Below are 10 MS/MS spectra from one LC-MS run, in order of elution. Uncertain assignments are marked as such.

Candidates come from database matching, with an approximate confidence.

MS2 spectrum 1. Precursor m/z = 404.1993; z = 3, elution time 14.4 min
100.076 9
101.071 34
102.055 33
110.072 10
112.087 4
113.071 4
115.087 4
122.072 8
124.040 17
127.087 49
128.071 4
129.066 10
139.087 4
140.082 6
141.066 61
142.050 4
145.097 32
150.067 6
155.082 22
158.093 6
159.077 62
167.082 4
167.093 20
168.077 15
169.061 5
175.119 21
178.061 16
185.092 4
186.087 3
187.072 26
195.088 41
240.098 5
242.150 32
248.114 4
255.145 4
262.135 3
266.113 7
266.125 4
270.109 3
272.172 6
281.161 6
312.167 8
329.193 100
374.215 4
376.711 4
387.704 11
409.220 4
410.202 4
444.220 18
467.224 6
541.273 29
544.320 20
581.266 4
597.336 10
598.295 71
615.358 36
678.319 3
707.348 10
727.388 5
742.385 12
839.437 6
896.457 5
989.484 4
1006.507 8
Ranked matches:
1. GEQGP[Oxidation]KGPDGPR [40%]
Matched peaks:
- 329.19: y3
- 598.30: y6
- 159.08: a2
- 101.07: immonium Q
- 102.06: immonium E
- 541.27: y5
- 187.07: b2
- 175.12: y1
- 444.22: y4
- 1006.51: y10-H2O
- 312.17: y3-NH3
- 272.17: y2
- 158.09: y1-NH3
- 839.44: y8
- 169.06: b2-H2O
- 896.46: y9
- 112.09: immonium R-NH3
- 581.27: y6-NH3
- 255.15: y2-NH3
- 270.11: GPD internal
- 262.14: y5-H2O^2

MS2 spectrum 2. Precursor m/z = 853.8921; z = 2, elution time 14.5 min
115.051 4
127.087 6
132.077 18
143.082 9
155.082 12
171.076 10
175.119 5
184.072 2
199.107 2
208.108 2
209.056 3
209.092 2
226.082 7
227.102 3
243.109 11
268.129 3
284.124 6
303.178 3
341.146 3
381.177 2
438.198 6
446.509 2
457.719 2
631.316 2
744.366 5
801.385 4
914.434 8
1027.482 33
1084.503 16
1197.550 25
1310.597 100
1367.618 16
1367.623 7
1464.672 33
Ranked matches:
1. NQPGP[Oxidation]P[Oxidation]GP[Oxidation]P[Oxidation]GP[Oxidation]P[Oxidation]GSAGAR [70%]
Matched peaks:
- 1310.60: y14
- 1027.48: y11
- 1464.67: y16
- 1197.55: y13
- 1084.50: y12
- 1367.62: y15
- 155.08: PG internal
- 243.11: b2
- 171.08: GP[Oxidation] internal
- 143.08: GP[Oxidation]-CO internal
- 914.43: y10
- 226.08: b2-NH3
- 284.12: GP[Oxidation]P[Oxidation] internal
- 127.09: PG-CO internal
- 438.20: PGP[Oxidation]P[Oxidation]G internal
- 744.37: y8
- 175.12: y1
- 801.39: y9
- 341.15: GP[Oxidation]P[Oxidation]G internal
- 268.13: PGP[Oxidation] internal
- 227.10: P[Oxidation]P[Oxidation] internal
- 303.18: y3
- 631.32: y7
- 457.72: y10^2
- 381.18: PGP[Oxidation]P[Oxidation] internal
- 199.11: P[Oxidation]P[Oxidation]-CO internal

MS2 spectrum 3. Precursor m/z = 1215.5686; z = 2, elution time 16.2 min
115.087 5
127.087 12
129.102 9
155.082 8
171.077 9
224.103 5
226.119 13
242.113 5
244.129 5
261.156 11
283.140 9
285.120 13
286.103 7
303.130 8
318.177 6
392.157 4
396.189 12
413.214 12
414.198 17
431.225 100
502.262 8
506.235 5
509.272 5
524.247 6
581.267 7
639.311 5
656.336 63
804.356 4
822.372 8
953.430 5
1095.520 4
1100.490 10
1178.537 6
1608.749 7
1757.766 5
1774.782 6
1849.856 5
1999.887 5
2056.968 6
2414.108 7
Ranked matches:
1. GPSGPQGPSGP[Oxidation]P[Oxidation]GPKGNSGEPGAP[Oxidation]GNK [20%]
2. GPSGPQGPSGPP[Oxidation]GP[Oxidation]KGNSGEPGAP[Oxidation]GNK [20%]
Too few site-determining ions to place the modification firmly.
Matched peaks (best match):
- 431.23: y4
- 656.34: y7
- 414.20: y4-NH3
- 226.12: PQ internal
- 285.12: P[Oxidation]GN internal
- 413.21: y4-H2O
- 127.09: a2
- 396.19: b5
- 261.16: y2
- 1100.49: y12
- 129.10: y1-H2O
- 283.14: GPQ internal
- 171.08: GP[Oxidation] internal
- 502.26: y5
- 155.08: b2
- 822.37: b10
- 1608.75: y17
- 581.27: b7
- 1178.54: y26-NH3^2
- 1774.78: b20
- 524.25: b6
- 318.18: y3
- 1757.77: b20-NH3
- 506.24: b6-H2O
- 244.13: y2-NH3
- 224.10: b3-H2O
- 639.31: y7-NH3
- 509.27: P[Oxidation]P[Oxidation]GPK internal
- 1849.86: y20
- 242.11: b3
- 804.36: b10-H2O

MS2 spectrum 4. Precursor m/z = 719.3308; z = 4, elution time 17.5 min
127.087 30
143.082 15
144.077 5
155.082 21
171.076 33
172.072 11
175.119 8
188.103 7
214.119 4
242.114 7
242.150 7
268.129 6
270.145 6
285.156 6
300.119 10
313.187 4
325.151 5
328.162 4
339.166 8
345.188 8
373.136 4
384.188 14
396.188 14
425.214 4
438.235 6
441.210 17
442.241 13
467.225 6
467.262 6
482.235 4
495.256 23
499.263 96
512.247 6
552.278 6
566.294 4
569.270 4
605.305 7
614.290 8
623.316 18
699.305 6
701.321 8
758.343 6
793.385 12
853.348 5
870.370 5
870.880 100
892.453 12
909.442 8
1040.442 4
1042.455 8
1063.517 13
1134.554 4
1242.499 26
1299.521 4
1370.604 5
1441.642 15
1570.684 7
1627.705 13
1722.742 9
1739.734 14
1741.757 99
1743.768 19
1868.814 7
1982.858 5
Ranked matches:
1. GPP[Oxidation]GAVGAP[Oxidation]GVNGAP[Oxidation]GEAGRDGNP[Oxidation]GSDGPP[Oxidation]GR [70%]
Matched peaks:
- 870.88: y18^2
- 499.26: y5
- 171.08: P[Oxidation]G internal
- 127.09: a2
- 495.26: b6
- 155.08: b2
- 623.32: b8
- 441.21: P[Oxidation]GVNG internal
- 143.08: P[Oxidation]G-CO internal
- 1441.64: y15
- 396.19: b5
- 384.19: P[Oxidation]GVN internal
- 1627.71: y17
- 1063.52: b13
- 442.24: y4
- 892.45: b11
- 793.39: b10
- 172.07: NG internal
- 300.12: P[Oxidation]GE internal
- 1722.74: y18-H2O
- 1042.46: y11
- 339.17: PP[Oxidation]GA internal
- 614.29: y6
- 701.32: y7
- 175.12: y1
- 345.19: y3
- 242.11: P[Oxidation]GA internal
- 605.31: b8-H2O
- 1868.81: y20
- 1570.68: y16
- 285.16: GAVG internal
- 512.25: P[Oxidation]GVNGA internal
- 552.28: b7
- 270.15: P[Oxidation]GV internal
- 758.34: y8
- 467.26: a6
- 268.13: b3
- 438.24: PP[Oxidation]GAV internal
- 325.15: b4
- 1982.86: y21
- 144.08: NG-CO internal
- 1370.60: y14
- 425.21: y4-NH3
- 482.24: y5-NH3
- 1134.55: b14
- 373.14: P[Oxidation]GSD internal
- 328.16: y3-NH3
- 214.12: VN internal

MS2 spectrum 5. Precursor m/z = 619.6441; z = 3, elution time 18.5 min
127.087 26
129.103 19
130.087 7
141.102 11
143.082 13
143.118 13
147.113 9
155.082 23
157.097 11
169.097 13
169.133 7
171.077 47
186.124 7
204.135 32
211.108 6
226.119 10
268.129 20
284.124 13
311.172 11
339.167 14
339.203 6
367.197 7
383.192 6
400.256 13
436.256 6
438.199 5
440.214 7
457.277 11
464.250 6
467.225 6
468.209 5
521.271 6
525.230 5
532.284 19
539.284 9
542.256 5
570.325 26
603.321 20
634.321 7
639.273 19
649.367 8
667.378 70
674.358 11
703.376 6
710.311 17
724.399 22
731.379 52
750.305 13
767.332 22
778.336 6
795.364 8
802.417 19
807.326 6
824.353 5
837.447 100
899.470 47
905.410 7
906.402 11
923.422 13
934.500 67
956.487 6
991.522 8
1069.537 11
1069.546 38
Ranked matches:
1. VGP[Oxidation]P[Oxidation]GPSGNAGPP[Oxidation]GPP[Oxidation]GPVGK [65%]
2. VGPP[Oxidation]GP[Oxidation]SGNAGPP[Oxidation]GPP[Oxidation]GPVGK [10%]
Too few site-determining ions to place the modification firmly.
Matched peaks (best match):
- 837.45: y9
- 667.38: y7
- 934.50: y10
- 171.08: GP[Oxidation] internal
- 204.14: y2
- 127.09: GP-CO internal
- 570.33: y6
- 155.08: GP internal
- 724.40: y8
- 268.13: P[Oxidation]GP internal
- 129.10: a2
- 339.17: AGPP[Oxidation] internal
- 143.08: GP[Oxidation]-CO internal
- 923.42: b11
- 400.26: y4
- 284.12: GP[Oxidation]P[Oxidation] internal
- 157.10: b2
- 906.40: b11-NH3
- 311.17: GPVG internal
- 457.28: y5
- 226.12: AGP internal
- 147.11: y1
- 991.52: y11
- 795.36: b9
- 905.41: b11-H2O
- 130.09: y1-NH3
- 186.12: y2-H2O
- 367.20: P[Oxidation]GPV internal
- 440.21: b5
- 383.19: b4
- 778.34: b9-NH3
- 211.11: PP[Oxidation] internal
- 521.27: PP[Oxidation]GPVG internal
- 464.25: PP[Oxidation]GPV internal
- 525.23: P[Oxidation]P[Oxidation]GPSG internal
- 468.21: P[Oxidation]P[Oxidation]GPS internal
- 438.20: P[Oxidation]GPP[Oxidation]G internal

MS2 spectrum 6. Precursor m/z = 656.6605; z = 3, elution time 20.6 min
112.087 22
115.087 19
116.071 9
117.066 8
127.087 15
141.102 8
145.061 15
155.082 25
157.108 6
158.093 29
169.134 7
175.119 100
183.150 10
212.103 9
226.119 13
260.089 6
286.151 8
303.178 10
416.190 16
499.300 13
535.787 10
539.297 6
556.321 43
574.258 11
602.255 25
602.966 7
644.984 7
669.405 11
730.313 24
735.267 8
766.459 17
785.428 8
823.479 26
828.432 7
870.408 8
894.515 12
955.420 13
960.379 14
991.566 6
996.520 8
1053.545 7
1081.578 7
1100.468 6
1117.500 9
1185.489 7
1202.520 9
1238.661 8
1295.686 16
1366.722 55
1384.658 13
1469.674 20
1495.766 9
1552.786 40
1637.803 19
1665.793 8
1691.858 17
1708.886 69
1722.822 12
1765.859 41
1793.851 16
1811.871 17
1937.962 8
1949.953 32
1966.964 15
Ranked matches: unknown

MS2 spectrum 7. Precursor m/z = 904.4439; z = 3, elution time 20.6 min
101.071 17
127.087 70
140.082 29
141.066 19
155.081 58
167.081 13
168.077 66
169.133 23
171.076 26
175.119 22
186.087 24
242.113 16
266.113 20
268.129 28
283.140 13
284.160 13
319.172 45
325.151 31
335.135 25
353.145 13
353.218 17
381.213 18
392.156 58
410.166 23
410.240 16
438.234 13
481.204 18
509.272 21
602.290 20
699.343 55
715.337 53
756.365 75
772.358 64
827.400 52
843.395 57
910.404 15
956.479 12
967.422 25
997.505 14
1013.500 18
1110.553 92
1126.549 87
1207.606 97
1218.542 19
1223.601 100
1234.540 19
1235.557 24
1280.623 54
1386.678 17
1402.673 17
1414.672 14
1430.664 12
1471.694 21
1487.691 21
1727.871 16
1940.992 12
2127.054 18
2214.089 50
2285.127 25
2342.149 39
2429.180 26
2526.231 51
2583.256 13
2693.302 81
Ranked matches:
1. QGPSGASGERGPPGPVGPP[Oxidation]GLAGP[Oxidation]PGESGR [45%]
2. QGPSGASGERGPPGPVGPP[Oxidation]GLAGPP[Oxidation]GESGR [15%]
Too few site-determining ions to place the modification firmly.
Matched peaks (best match):
- 1223.60: y13
- 1126.55: y12
- 127.09: GP-CO internal
- 168.08: b2-H2O
- 772.36: y8
- 155.08: GP internal
- 843.40: y9
- 1280.62: y14
- 715.34: y7
- 2526.23: y28
- 2214.09: y24
- 319.17: y3
- 2342.15: y26
- 325.15: GPP[Oxidation]G internal
- 268.13: GPP[Oxidation] internal
- 2429.18: y27
- 171.08: P[Oxidation]G internal
- 967.42: b11-NH3
- 2285.13: y25
- 186.09: b2
- 410.17: b5-NH3
- 175.12: y1
- 1471.69: b17-NH3
- 509.27: PP[Oxidation]GLAG internal
- 602.29: y6
- 266.11: b3-NH3
- 1218.54: b14-NH3
- 2127.05: y23
- 1013.50: y11
- 381.21: PP[Oxidation]GL internal
- 481.20: b6-NH3
- 101.07: a1
- 1727.87: y19
- 242.11: GPS internal
- 910.40: b10-NH3
- 1414.67: b16-NH3
- 283.14: b3
- 2583.26: y29
- 284.16: P[Oxidation]GL internal
- 353.15: b4-NH3
- 1940.99: y21
- 956.48: y10

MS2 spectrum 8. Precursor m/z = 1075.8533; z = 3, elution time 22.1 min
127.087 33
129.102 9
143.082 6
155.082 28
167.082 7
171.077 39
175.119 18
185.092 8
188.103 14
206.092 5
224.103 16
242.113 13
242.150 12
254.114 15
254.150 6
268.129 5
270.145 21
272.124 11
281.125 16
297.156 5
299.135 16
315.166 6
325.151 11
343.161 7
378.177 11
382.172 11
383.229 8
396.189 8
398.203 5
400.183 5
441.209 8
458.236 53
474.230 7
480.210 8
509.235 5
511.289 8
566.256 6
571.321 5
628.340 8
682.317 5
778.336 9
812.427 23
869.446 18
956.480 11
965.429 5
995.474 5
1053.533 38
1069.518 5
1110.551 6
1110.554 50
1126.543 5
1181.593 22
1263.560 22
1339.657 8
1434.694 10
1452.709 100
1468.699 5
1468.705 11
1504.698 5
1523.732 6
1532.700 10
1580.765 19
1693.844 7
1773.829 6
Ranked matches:
1. GPSGPP[Oxidation]GPDGNKGEP[Oxidation]GVLGAP[Oxidation]GTAGPSGPSGLPGER [75%]
Matched peaks:
- 1452.71: y16
- 458.24: y4
- 1110.55: y12
- 171.08: P[Oxidation]G internal
- 1053.53: y11
- 127.09: a2
- 155.08: b2
- 812.43: y8
- 1181.59: y13
- 1263.56: b14
- 270.15: P[Oxidation]GV internal
- 1580.77: y18
- 869.45: y9
- 175.12: y1
- 224.10: b3-H2O
- 299.14: b4
- 281.13: b4-H2O
- 254.11: P[Oxidation]GT-H2O internal
- 242.11: b3
- 242.15: LGA internal
- 378.18: b5-H2O
- 956.48: y10
- 325.15: GPP[Oxidation]G internal
- 272.12: P[Oxidation]GT internal
- 1532.70: b17
- 1434.69: y16-H2O
- 778.34: b9
- 441.21: y4-NH3
- 628.34: y6
- 396.19: b5
- 511.29: P[Oxidation]GVLGA internal
- 480.21: PP[Oxidation]GPD internal
- 185.09: PS internal
- 1339.66: y15
- 383.23: P[Oxidation]GVL internal
- 343.16: AP[Oxidation]GT internal
- 1693.84: y19
- 167.08: PS-H2O internal
- 143.08: P[Oxidation]G-CO internal
- 566.26: b7
- 1773.83: b20
- 1523.73: y17
- 315.17: KGE internal
- 400.18: P[Oxidation]GTAG internal
- 571.32: y5
- 1504.70: a17
- 268.13: GPP[Oxidation] internal
- 509.24: b6
- 398.20: y8-NH3^2
- 297.16: KGE-H2O internal

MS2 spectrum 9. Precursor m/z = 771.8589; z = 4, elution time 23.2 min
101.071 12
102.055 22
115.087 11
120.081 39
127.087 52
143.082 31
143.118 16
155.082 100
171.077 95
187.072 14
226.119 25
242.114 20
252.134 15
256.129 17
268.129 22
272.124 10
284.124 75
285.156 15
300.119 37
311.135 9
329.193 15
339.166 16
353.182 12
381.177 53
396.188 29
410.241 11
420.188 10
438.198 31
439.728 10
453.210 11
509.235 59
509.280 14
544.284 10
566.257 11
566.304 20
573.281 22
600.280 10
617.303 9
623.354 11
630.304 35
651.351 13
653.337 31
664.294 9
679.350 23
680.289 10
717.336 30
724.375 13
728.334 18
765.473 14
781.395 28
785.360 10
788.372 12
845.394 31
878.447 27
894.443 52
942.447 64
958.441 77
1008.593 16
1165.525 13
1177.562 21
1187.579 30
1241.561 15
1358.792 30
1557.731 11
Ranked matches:
1. GLP[Oxidation]GPP[Oxidation]GAPGPQGFQGPP[Oxidation]GEP[Oxidation]GEPGASGPM[Oxidation]GPR [10%]
2. GLP[Oxidation]GPP[Oxidation]GAP[Oxidation]GPQGFQGPPGEP[Oxidation]GEPGASGPM[Oxidation]GPR [10%]
3. GLP[Oxidation]GPP[Oxidation]GAP[Oxidation]GPQGFQGPPGEPGEP[Oxidation]GASGPM[Oxidation]GPR [10%]
4. GLP[Oxidation]GPP[Oxidation]GAP[Oxidation]GPQGFQGPPGEP[Oxidation]GEPGASGP[Oxidation]MGPR [5%]
Too few site-determining ions to place the modification firmly.
Matched peaks (best match):
- 942.45: y10
- 120.08: immonium F
- 630.30: y6
- 653.34: y7-CH4SO
- 845.39: y9
- 717.34: y7
- 781.40: y9-CH4SO
- 878.45: y10-CH4SO
- 573.28: y5
- 102.06: immonium E
- 1177.56: y13-CH4SO
- 566.30: y6-CH4SO
- 143.12: a2
- 329.19: y3
- 1241.56: y13
- 509.28: y5-CH4SO
- 724.38: y8-CH4SO
- 101.07: immonium Q
- 788.37: y8

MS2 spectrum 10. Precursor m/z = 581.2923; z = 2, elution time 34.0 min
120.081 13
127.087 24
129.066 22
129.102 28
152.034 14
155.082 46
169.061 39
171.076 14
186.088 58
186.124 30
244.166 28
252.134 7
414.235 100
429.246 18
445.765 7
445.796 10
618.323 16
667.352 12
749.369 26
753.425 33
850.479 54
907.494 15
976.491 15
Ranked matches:
1. GQAGVMGFP[Oxidation]GPK [40%]
Matched peaks:
- 414.24: y4
- 186.09: b2
- 155.08: GP internal
- 169.06: b2-NH3
- 129.10: y1-H2O
- 244.17: y2
- 749.37: y7
- 127.09: GP-CO internal
- 129.07: AG internal
- 618.32: y6
- 976.49: y10
- 171.08: P[Oxidation]G internal
- 120.08: immonium F

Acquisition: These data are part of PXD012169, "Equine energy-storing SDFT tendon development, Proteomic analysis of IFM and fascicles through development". The sample comes from Equus caballus. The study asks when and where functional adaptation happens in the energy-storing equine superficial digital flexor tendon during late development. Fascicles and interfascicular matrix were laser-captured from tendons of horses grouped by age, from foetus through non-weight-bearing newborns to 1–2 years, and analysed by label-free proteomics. Sample details: material: superficial digital flexor tendon fascicles; time: 0-1 month. The enzyme used for digestion was trypsin. Spectra were acquired on Q Exactive.